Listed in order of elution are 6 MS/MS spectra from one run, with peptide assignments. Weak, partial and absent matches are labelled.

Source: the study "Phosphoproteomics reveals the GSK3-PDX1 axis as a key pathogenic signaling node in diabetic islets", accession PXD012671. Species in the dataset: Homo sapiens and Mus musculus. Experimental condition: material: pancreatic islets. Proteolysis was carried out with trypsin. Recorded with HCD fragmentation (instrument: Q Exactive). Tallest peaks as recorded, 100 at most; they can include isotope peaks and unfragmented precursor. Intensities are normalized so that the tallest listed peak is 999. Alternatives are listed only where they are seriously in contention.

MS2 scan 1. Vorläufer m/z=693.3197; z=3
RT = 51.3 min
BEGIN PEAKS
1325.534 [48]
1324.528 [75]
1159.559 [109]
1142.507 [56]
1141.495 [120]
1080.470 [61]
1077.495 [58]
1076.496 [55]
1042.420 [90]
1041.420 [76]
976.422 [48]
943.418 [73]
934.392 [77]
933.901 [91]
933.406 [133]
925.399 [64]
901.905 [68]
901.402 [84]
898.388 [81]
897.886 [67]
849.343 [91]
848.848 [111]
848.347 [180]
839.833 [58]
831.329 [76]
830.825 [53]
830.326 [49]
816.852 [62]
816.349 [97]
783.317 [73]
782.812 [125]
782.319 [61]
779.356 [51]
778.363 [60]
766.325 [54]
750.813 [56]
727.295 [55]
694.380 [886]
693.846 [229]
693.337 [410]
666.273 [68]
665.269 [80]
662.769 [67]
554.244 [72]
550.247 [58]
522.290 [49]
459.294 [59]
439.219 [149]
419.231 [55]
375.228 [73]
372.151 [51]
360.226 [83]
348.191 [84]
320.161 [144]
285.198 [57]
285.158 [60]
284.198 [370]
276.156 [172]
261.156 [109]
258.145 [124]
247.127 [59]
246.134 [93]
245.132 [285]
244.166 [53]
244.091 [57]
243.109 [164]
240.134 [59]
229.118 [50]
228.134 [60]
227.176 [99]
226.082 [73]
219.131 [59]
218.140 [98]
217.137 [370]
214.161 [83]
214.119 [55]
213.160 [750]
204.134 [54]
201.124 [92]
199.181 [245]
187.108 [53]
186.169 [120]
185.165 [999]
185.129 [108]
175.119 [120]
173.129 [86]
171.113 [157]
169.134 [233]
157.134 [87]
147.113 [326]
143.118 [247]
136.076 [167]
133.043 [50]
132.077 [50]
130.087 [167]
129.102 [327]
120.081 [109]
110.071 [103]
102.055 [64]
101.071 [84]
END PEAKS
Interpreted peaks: 185.165 a2, 213.160 b2, 284.198 b3, 129.102 y1-H2O, 147.113 y1, 143.118 int(AV-CO), 848.347 y13²⁺, 276.156 y2, 130.087 y1-NH3, 136.076 immonium Y, 243.109 int(NQ), 171.113 int(AV), 439.219 y3, 933.406 y15²⁺, 782.812 y12-NH3²⁺, 258.145 y2-H2O, 186.169 a2 iso1, 848.848 y13²⁺ iso1, 185.129 int(LA), 110.071 immonium H, 816.349 y13-CH4SO²⁺, 933.901 y15²⁺ iso1, 849.343 y13²⁺ iso2, 157.134 int(LA-CO), 901.402 y15-CH4SO²⁺, 101.071 immonium Q, 214.161 b2 iso1, 898.388 y14²⁺ iso1, 1324.528 y10, 783.317 y12-NH3²⁺ iso1, 943.418 y7, 554.244 y4, 901.905 y15-CH4SO²⁺ iso1, 662.769 y10²⁺, 897.886 y14²⁺, 102.055 immonium E, 925.399 y7-H2O, 816.852 y13-CH4SO²⁺ iso1, 1080.470 y8, 782.319 y12-H2O²⁺, 285.158 int(AVN), 839.833 y13-NH3²⁺, 285.198 b3 iso1, 727.295 y11²⁺, 214.119 int(VN), 766.325 y6-CH4SO, 372.151 int(NQE), 830.326 y6, 1325.534 y10 iso1
Plausible peptides:
  VLAVNQEN[Deamidated]EHLM[Oxidation]EDYEK 95%
Chemical formula: C88H136N22O34S; Monoisotopic mass: 2076.9310 Da; Error: +3.0 ppm; Backbone bonds with an ion: 12 of 16; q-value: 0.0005; Measured neutral mass: 2076.937 Da

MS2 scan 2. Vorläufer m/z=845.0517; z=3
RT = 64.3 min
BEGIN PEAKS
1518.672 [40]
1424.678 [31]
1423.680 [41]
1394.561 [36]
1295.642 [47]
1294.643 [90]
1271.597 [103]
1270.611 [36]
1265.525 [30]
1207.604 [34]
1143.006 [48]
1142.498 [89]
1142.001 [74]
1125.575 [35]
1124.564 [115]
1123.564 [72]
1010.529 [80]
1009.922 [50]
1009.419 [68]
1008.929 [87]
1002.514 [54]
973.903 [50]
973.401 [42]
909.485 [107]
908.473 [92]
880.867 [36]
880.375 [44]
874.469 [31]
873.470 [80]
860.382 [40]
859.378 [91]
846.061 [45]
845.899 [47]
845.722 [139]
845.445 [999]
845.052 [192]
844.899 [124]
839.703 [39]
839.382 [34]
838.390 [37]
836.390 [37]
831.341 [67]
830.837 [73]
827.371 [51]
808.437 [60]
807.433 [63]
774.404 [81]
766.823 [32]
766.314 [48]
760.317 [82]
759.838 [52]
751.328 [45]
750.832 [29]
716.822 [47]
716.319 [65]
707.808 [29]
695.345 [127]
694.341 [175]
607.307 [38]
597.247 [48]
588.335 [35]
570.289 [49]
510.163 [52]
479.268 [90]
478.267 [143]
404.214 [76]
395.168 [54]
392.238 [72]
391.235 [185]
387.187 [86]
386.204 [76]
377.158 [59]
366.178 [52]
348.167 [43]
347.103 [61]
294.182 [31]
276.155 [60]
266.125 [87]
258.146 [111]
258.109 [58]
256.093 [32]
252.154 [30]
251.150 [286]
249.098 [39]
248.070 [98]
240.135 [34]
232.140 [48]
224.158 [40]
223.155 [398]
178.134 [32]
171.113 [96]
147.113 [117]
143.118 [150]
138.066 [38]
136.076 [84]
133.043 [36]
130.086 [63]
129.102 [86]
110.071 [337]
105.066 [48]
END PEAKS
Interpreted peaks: 223.155 a2, 110.071 immonium H, 251.150 b2, 845.052 p³⁺, 147.113 y1, 258.146 y2-H2O, 859.378 b7, 1142.498 y19²⁺ iso1, 1008.929 b17²⁺, 387.187 y3-NH3, 129.102 y1-H2O, 136.076 immonium Y, 760.317 b6, 774.404 y7, 873.470 y8, 404.214 y3, 386.204 y3-H2O, 1142.001 y19²⁺, 830.837 b13²⁺, 831.341 b13²⁺ iso1, 130.086 y1-NH3, 347.103 int(DC[Carbamidomethyl]A), 276.155 y2, 258.109 int(QE), 1002.514 y9, 366.178 b3, 510.163 int(DC[Carbamidomethyl]AY), 973.903 b16²⁺ iso1, 570.289 y10²⁺, 766.314 b12²⁺, 597.247 b5, 1143.006 y19²⁺ iso2, 880.375 b14²⁺, 348.167 b3-H2O, 973.401 b16²⁺, 860.382 b7 iso1, 224.158 a2 iso1, 133.043 immonium C(cam), 1394.561 b11, 588.335 y5, 766.823 b12²⁺ iso1, 874.469 y8 iso1, 252.154 b2 iso1, 1265.525 b10
Plausible peptides:
  HIDC[Carbamidomethyl]AYVYQN[Deamidated]EHEVGEAIQEK 95%
Chemical formula: C109H161N29O39S; Monoisotopic mass: 2532.1227 Da; Error: +4.2 ppm; Backbone bonds with an ion: 15 of 20; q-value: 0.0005; Measured neutral mass: 2532.133 Da

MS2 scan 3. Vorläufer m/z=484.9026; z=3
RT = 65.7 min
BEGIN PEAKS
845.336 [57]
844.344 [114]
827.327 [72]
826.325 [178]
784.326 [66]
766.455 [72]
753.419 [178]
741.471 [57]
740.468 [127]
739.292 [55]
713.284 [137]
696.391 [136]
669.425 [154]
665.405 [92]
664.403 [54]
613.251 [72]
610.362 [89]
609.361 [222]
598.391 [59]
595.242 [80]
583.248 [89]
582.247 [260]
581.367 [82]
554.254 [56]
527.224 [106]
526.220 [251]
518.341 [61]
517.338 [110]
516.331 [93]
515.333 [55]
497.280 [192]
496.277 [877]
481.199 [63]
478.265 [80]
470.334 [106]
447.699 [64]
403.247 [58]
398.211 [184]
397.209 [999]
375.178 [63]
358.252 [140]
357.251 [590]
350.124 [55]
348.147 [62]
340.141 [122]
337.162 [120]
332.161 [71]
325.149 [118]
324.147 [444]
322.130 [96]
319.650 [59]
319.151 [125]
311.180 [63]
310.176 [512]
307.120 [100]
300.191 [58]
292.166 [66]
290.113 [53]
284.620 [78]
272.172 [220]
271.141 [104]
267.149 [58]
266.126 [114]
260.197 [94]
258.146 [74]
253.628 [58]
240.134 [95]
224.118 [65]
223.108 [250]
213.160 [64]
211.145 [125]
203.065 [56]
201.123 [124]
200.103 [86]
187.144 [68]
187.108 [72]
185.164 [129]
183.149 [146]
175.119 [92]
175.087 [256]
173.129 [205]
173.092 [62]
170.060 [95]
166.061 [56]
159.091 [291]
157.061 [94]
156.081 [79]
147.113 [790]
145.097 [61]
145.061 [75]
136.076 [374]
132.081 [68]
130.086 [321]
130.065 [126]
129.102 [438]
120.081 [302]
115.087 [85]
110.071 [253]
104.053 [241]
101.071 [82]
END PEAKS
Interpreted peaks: 397.209 y3, 496.277 y4, 147.113 y1, 310.176 y2, 324.147 b2, 129.102 y1-H2O, 136.076 immonium Y, 130.086 y1-NH3, 159.091 immonium W, 110.071 immonium H, 526.220 b3, 609.361 y5, 173.129 int(SL-CO), 497.280 y4 iso1, 398.211 y3 iso1, 826.325 b7-H2O, 753.419 y7, 696.391 y6, 185.164 int(LV-CO), 201.123 int(SL), 340.141 int(HW[Oxidation]), 325.149 b2 iso1, 844.344 b7, 527.224 b3 iso1, 240.134 int(GSL-H2O), 610.362 y5 iso1, 595.242 b4-H2O, 478.265 y4-H2O, 145.061 int(SG), 258.146 int(GSL), 187.108 int(VS), 613.251 b4, 827.327 b7-H2O iso1, 292.166 y2-H2O, 213.160 int(LV), 311.180 y2 iso1, 300.191 int(SLV), 739.292 b6-H2O, 290.113 int(W[Oxidation]S)
Plausible peptides:
  WHW[Oxidation]SSGSLVSYK 70%
  something unlisted 30%
Measured neutral mass: 1451.686 Da

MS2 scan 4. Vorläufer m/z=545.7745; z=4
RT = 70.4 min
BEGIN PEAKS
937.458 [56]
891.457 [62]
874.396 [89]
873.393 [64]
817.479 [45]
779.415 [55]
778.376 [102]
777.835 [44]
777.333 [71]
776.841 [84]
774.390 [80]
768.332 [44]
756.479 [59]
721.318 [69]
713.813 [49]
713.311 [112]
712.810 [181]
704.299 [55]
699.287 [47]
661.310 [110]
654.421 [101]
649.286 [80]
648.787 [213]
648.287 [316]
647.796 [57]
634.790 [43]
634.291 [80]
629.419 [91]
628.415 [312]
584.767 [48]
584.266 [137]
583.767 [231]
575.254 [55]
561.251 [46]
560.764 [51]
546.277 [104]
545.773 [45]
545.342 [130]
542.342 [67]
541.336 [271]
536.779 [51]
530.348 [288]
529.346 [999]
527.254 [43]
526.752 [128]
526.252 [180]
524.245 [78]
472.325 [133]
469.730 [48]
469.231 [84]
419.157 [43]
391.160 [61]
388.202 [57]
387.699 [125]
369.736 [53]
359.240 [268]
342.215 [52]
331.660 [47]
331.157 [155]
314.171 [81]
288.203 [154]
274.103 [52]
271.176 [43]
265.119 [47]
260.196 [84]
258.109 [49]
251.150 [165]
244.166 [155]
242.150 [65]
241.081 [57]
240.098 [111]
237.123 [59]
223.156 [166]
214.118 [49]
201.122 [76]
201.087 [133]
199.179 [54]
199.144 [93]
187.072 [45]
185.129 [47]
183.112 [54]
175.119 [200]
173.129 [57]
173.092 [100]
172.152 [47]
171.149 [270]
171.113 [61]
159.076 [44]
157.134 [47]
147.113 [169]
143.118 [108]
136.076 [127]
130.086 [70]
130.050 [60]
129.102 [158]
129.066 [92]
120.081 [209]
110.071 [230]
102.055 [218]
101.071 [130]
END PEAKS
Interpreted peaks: 529.346 y5, 648.287 b11²⁺, 628.415 y6, 530.348 y5 iso1, 359.240 y3, 583.767 b10²⁺, 110.071 immonium H, 102.055 immonium E, 648.787 b11²⁺ iso1, 175.119 y1, 712.810 b12²⁺, 526.252 b9²⁺, 223.156 a2, 251.150 b2, 331.157 b6²⁺, 288.203 y2, 584.266 b10²⁺ iso1, 472.325 y4, 101.071 immonium Q, 526.752 b9²⁺ iso1, 136.076 immonium Y, 387.699 b7²⁺, 713.311 b12²⁺ iso1, 240.098 int(EQ-H2O), 661.310 b6, 143.118 int(GL-CO), 629.419 y6 iso1, 469.231 b8²⁺, 776.841 b13²⁺, 649.286 b11²⁺ iso2, 774.390 b7, 524.245 b5, 242.150 int(GLA), 171.113 int(GL), 756.479 y7, 388.202 b7²⁺ iso1, 937.458 b8, 575.254 b10-NH3²⁺, 704.299 b12-NH3²⁺, 342.215 y3-NH3, 274.103 int(DSA), 258.109 int(EQ), 713.813 b12²⁺ iso2, 469.730 b8²⁺ iso1, 584.767 b10²⁺ iso2, 157.134 int(LA-CO), 331.660 b6²⁺ iso1, 185.129 int(LA), 545.773 p⁴⁺, 159.076 int(SA), 768.332 b13-NH3²⁺, 271.176 y2-NH3, 527.254 b9²⁺ iso2
Plausible peptides:
  HIDSAHLYNN[Deamidated]EEQVGLAIR 90%
  HIDSAHLYN[Deamidated]NEEQVGLAIR 10%
Chemical formula: C94H146N28O32; Monoisotopic mass: 2179.0658 Da; Error: +1.4 ppm; Backbone bonds with an ion: 15 of 18; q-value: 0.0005; Measured neutral mass: 2179.069 Da

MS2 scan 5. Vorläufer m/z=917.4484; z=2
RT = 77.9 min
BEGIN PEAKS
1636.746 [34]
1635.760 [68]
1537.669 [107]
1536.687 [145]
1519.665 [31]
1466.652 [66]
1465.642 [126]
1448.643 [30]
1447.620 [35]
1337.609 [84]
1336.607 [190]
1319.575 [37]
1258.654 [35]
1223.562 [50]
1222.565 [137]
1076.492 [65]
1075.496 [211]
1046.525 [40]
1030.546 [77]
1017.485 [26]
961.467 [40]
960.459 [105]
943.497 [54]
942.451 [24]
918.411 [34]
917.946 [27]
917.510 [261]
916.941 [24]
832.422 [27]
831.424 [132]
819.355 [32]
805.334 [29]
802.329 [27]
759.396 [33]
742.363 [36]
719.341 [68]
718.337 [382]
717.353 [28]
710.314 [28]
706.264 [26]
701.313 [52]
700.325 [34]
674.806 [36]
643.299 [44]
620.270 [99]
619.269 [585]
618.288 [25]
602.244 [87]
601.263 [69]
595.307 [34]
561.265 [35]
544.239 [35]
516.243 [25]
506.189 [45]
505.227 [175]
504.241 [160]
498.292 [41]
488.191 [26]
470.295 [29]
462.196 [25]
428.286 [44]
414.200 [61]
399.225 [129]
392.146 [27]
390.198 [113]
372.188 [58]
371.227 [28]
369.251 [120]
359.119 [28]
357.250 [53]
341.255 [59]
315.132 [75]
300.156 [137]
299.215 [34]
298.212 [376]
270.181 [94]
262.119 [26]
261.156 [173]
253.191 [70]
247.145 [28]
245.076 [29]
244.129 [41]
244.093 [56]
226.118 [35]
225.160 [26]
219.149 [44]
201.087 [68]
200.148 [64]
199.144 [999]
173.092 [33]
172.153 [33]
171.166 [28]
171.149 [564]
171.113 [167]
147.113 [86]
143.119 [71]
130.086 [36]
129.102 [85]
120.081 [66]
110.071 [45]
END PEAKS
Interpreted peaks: 199.144 b2, 619.269 y5, 171.149 a2, 718.337 y6, 298.212 b3, 1075.496 y9, 1336.607 y11, 505.227 y4, 261.156 y2, 171.113 int(VA), 1536.687 y13, 1222.565 y10, 300.156 int(VAE), 831.424 y7, 399.225 int(VVAE), 1465.642 y12, 369.251 b4, 390.198 y3, 960.459 y8, 620.270 y5 iso1, 270.181 int(VVA), 602.244 y5-NH3, 147.113 y1, 129.102 y1-H2O, 1337.609 y11 iso1, 315.132 int(AEN), 143.119 int(VA-CO), 601.263 y5-H2O, 1635.760 y14, 719.341 y6 iso1, 201.087 int(AE), 1466.652 y12 iso1, 120.081 immonium F, 1076.492 y9 iso1, 200.148 b2 iso1, 414.200 int(VAEN), 341.255 a4, 372.188 y3-H2O, 244.093 int(EN), 701.313 y6-NH3, 1223.562 y10 iso1, 506.189 int(ENFD), 498.292 b5, 244.129 y2-NH3, 961.467 y8 iso1, 1319.575 y11-NH3, 130.086 y1-NH3, 1447.620 y12-H2O, 700.325 y6-H2O, 299.215 b3 iso1, 595.307 b6-NH3, 172.153 a2 iso1, 759.396 b7, 173.092 int(AE-CO), 1519.665 y13-NH3, 245.076 int(DE), 470.295 a5, 359.119 int(NN[Deamidated]E), 832.422 y7 iso1, 392.146 int(FDE), 262.119 int(NF), 462.196 int(AENF), 942.451 y8-H2O
Plausible peptides:
  VVVAENFDEIVNN[Deamidated]ENK 75%
  VVVAENFDEIVN[Deamidated]NENK 25%
Measured neutral mass: 1832.882 Da

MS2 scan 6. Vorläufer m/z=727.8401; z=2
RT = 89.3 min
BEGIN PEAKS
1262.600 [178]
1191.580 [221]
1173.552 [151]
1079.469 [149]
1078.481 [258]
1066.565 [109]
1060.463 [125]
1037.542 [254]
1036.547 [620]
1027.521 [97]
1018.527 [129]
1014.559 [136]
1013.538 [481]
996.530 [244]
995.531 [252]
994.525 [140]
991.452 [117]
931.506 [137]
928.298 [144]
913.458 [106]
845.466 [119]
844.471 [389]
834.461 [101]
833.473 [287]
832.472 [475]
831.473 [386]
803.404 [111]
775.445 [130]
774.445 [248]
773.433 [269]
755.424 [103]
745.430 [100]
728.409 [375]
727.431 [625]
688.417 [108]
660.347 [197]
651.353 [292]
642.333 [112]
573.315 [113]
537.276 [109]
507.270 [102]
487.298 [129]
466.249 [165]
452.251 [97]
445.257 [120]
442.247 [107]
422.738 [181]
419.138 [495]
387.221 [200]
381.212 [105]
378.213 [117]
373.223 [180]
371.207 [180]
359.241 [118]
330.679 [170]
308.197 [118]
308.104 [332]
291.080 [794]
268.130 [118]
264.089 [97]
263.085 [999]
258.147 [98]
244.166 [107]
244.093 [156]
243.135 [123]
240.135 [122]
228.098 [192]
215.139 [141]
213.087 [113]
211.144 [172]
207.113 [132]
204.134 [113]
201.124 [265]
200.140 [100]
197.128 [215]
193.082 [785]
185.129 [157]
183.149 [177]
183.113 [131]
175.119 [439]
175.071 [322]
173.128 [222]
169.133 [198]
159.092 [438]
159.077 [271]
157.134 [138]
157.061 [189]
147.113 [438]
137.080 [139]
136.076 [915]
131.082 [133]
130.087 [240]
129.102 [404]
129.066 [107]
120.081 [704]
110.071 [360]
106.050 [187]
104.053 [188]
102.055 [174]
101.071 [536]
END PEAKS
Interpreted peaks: 263.085 a2, 291.080 b2, 193.082 y2, 120.081 immonium F, 1036.547 y10, 101.071 immonium Q, 419.138 b3, 110.071 immonium H, 175.071 y2-H2O, 1078.481 b9, 1037.542 y10 iso1, 1191.580 b10, 660.347 int(PPIHQS), 106.050 y1, 1262.600 b11, 1173.552 b10-H2O, 1018.527 y10-H2O, 1060.463 b9-H2O, 445.257 int(PPIH), 308.197 int(PPI), 991.452 b8, 573.315 int(PPIHQ), 264.089 a2 iso1
Plausible peptides:
  C[Pyro-carbamidomethyl]FQPPIHQSLASS 75%
  something unlisted 25%
Measured neutral mass: 1453.666 Da